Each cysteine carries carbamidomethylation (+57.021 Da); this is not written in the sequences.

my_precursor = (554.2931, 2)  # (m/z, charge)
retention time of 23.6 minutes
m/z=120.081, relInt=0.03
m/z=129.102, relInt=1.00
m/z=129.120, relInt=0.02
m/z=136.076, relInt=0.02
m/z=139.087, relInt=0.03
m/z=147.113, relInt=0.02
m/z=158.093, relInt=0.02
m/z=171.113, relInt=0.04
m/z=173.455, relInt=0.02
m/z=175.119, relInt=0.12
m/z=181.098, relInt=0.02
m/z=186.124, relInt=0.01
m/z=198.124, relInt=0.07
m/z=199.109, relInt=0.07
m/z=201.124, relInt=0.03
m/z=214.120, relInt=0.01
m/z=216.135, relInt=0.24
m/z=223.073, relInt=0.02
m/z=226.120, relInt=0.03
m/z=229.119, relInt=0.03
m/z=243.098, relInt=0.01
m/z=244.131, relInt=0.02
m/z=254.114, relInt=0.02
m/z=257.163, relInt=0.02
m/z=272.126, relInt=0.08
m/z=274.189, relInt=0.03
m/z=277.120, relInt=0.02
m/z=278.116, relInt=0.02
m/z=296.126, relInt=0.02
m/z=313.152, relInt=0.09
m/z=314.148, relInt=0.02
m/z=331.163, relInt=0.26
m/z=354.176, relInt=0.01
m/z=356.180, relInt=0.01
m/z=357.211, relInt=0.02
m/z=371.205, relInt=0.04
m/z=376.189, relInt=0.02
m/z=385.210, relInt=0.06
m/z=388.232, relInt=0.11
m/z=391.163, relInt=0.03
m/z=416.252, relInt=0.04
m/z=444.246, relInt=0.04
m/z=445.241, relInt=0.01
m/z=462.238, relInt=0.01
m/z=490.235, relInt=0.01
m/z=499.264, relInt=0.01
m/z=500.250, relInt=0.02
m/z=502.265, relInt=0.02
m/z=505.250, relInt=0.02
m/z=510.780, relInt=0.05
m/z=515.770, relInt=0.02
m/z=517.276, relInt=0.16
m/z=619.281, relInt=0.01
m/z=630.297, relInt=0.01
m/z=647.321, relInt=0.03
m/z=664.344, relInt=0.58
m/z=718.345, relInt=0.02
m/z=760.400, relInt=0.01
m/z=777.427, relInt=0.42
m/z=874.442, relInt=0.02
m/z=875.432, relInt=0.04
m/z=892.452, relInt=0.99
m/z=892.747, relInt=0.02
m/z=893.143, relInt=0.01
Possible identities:
1) SKDIFENVR | 0.99
Chemical formula: C48H78N14O16 | Calculated mass: 1106.5720 Da | Mass error: -0.3 ppm | Bond coverage: 8 of 8 | Protein match: Histidine ammonia-lyase 1 (hutH1, Q8RFC2) | Position in protein: 432-440 | Residues whose order the peaks leave open: none
Annotation:
- y7, 892.452
- y5, 664.344
- y6, 777.427
- b3, 331.163
- b2, 216.135
- y4, 517.276
- y1, 175.119
- y3, 388.232
- b3-H2O, 313.152
- b2-NH3, 199.109
- b2-H2O, 198.124
- y8^2, 510.780
- b4, 444.246
- y3-NH3, 371.205
- a4, 416.252
- y7-NH3, 875.432
- y5-NH3, 647.321
- internal DI-CO, 201.124
- internal FEN, 391.163
- internal DI, 229.119
- y2, 274.189
- immonium F, 120.081
- internal FE, 277.120
- internal DIF, 376.189
- y4-NH3, 500.250
- internal KD, 244.131
- y8-NH3^2, 502.265
- y7-H2O, 874.442
- y2-NH3, 257.163
- y1-NH3, 158.093
- internal NV-CO, 186.124
- internal NV, 214.120
- internal FENV, 490.235
- y4-H2O, 499.264
- y6-NH3, 760.400

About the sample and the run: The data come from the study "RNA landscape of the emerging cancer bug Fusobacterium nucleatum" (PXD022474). The sample derives from Fusobacterium nucleatum subsp. nucleatum ATCC 23726. The sample: strain: ATCC 23726. The protein sample was treated with trypsin for digestion. Peptides were fragmented with HCD and the spectra were recorded on Orbitrap Fusion.